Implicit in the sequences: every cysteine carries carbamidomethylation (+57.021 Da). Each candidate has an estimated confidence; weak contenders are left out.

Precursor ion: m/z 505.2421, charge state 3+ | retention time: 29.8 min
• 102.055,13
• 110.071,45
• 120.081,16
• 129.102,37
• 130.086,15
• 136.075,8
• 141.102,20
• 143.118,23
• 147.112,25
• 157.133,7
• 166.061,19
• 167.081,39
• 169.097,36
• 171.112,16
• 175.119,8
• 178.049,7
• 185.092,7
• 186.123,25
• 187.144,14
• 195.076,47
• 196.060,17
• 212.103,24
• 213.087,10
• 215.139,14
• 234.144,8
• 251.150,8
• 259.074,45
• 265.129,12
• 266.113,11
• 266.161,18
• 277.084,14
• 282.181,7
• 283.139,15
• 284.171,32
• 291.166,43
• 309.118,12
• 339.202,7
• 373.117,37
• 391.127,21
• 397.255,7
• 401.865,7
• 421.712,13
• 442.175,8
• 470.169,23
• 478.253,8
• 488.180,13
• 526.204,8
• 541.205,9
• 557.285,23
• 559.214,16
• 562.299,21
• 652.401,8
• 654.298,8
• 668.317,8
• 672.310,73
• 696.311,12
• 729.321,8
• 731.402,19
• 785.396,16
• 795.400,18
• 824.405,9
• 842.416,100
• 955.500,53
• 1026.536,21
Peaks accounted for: a1 (102.055); imm H (110.071); y1-H2O (129.102); y1-NH3 (130.086); internal PA-CO (141.102); internal LG-CO (143.118); y1 (147.112); internal PA (169.097); internal LG (171.112); internal NP (212.103); b2-CH4SO (213.087); internal LH (251.150); b2-H2O (259.074); y2-H2O (266.161); b2 (277.084); internal PAL (282.181); internal NPA (283.139); y2 (284.171); internal PALG (339.202); b3-H2O (373.117); b3 (391.127); y3 (397.255); y7++ (421.712); b4-H2O (470.169); y8++ (478.253); b4 (488.180); internal DCLH (526.204); b5-H2O (541.205); y4 (557.285); b5 (559.214); y10++ (562.299); b7 (729.321); y6 (785.396); y8 (955.500); y9 (1026.536)
Top hit: EM[+15.9949]NPALGIDCLHK (high)
Modifications: oxidation on M2; Calculated mass: 1512.7065 Da; Precursor mass error: -1.3 ppm; Bonds covered: 10 of 12; Taxon: Homo sapiens; Observed mass: 1512.704 Da

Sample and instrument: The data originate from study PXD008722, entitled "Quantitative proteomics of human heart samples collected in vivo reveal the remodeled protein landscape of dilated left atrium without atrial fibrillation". The sample is from Homo sapiens. Conditions of this sample: material: right atrium biopsy; clinical group: mitral valve regurgitation; fraction: 11. The protein sample was treated with trypsin for digestion. Fragment spectra were generated by HCD and measured on Q Exactive.